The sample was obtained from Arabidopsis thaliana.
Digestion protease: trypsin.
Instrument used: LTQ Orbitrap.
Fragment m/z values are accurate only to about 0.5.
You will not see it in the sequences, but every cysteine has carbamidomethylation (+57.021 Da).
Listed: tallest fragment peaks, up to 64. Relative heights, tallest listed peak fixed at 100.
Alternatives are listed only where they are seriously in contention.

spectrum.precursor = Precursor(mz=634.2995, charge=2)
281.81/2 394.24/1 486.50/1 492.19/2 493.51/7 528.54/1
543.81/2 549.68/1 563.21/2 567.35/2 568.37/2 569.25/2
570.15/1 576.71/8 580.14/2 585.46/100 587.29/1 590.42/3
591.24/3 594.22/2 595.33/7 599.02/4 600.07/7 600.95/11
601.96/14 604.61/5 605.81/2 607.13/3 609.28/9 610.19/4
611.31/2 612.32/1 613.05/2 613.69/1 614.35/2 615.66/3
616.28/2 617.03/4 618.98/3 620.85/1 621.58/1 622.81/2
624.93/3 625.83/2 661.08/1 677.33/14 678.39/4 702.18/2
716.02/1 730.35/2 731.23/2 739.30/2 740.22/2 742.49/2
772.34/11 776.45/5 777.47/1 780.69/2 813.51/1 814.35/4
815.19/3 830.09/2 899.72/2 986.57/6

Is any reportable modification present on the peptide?
Yes, report phosphorylation on S2.

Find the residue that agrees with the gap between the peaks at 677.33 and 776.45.
The peaks are 99.12 apart, matching valine (V) with residue mass 99.07.

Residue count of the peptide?
Number of residues: 11.

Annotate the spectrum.
394.24: b4-H3PO4
585.46: precursor-H3PO4^2
590.42: y5
591.24: b5
677.33: y6
776.45: y7
777.47: y7 13C
986.57: y9

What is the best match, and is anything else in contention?
1. NS(ph)PIVSSEINK, confident